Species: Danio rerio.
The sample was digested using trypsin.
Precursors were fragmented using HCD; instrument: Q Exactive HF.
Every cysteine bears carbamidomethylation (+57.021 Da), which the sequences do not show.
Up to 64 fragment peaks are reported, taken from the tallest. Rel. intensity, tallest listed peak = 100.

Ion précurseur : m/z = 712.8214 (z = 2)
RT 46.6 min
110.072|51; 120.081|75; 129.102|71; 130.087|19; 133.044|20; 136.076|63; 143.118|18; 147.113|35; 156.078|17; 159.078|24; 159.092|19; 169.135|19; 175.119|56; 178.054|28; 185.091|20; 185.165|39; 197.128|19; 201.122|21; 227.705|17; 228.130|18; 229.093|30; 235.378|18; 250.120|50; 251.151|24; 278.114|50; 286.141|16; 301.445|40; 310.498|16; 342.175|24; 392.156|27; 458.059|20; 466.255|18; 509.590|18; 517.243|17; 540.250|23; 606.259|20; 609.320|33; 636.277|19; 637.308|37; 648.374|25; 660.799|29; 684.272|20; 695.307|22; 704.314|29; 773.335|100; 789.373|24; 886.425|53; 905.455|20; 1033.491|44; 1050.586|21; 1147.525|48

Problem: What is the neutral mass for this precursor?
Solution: 1423.628 Da, obtained as 2 × (m/z − 1.00728).

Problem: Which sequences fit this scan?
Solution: NYNFLHNMTDR
Reliability: 0.99

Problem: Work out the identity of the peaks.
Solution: 110.072 = H immonium | 120.081 = F immonium | 136.076 = Y immonium | 175.119 = y1 | 250.120 = a2 | 251.151 = LH internal | 278.114 = b2 | 392.156 = b3 | 517.243 = y8(2+) | 636.277 = y5 | 704.314 = prec-17(2+) | 773.335 = y6 | 789.373 = b6 | 886.425 = y7 | 1033.491 = y8 | 1147.525 = y9

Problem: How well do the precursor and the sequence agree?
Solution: The calculated m/z equals 712.8224; accordingly, the error equals -1.4 ppm.

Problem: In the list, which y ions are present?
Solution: y1, y5, y6, y7, y8 and y9.

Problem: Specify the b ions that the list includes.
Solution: b2, b3 and b6.